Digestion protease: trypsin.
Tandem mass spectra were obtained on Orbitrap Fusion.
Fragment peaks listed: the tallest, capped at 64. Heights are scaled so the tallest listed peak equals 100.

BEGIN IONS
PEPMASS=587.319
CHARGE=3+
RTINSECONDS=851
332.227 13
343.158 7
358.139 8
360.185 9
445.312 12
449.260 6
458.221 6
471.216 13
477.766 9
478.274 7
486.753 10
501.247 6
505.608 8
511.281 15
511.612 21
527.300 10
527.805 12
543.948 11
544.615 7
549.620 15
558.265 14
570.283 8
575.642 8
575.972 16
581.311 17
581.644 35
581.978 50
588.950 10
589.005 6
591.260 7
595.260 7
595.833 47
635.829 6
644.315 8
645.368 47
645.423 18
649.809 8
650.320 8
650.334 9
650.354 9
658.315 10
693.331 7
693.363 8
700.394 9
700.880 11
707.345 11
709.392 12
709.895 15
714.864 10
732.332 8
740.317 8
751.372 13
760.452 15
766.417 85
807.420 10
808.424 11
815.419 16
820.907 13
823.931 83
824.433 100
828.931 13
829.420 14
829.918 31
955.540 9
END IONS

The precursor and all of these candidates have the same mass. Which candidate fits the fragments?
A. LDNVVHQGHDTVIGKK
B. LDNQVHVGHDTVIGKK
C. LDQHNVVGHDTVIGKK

Select B (LDNQVHVGHDTVIGKK).

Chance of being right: 99%
Peak identities:
- 332.227: y3
- 445.312: y4
- 645.423: y6
- 760.452: y7
- 449.260: y8^2
- 477.766: y9^2
- 527.300: y10^2
- 595.833: y11^2
- 645.368: y12^2
- 709.392: y13^2
- 766.417: y14^2
- 511.281: y14^3
- 823.931: y15^2
- 549.620: y15^3
- 343.158: b3
- 471.216: b4
- 570.283: b5
- 707.345: b6
- 558.265: b10^2
- 658.315: b12^2
- 714.864: b13^2
- 807.420: b15^2
- 700.394: y13-H2O^2
- 700.880: y13-NH3^2
- 815.419: y15-NH3^2
- 649.809: b12-NH3^2
- 581.311: p-H2O^3
- 581.644: p-NH3^3
- 511.612: y14^3 isotope
- 527.805: y10^2 isotope
- 581.978: p-NH3^3 isotope
- 709.895: y13^2 isotope
- 824.433: y15^2 isotope